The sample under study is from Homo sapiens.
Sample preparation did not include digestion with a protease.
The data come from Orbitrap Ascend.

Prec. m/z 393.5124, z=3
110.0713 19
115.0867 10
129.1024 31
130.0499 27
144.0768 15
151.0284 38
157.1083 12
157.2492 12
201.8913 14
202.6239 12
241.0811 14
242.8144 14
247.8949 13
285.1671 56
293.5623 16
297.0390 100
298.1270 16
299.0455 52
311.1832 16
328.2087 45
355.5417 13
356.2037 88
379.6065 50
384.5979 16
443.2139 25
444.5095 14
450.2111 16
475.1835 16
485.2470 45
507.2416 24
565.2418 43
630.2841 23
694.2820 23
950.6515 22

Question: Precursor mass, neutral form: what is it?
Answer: The neutral mass is 1177.515 Da, from (m/z − 1.00728) × 3.

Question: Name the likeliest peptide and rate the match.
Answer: RQAEEDRQM[Oxidation]
ID confidence: high, 99%

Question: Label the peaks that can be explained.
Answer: 450.2111 [y3]; 565.2418 [y4]; 694.2820 [y5]; 285.1671 [b2]; 356.2037 [b3]; 485.2470 [b4]; 443.2139 [b7++]; 507.2416 [b8++]; 630.2841 [y5-CH4SO]; 328.2087 [a3]

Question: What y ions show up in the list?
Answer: y3, y4 and y5.

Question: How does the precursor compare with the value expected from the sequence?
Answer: We calculate m/z 393.5121, so the error is +0.7 ppm.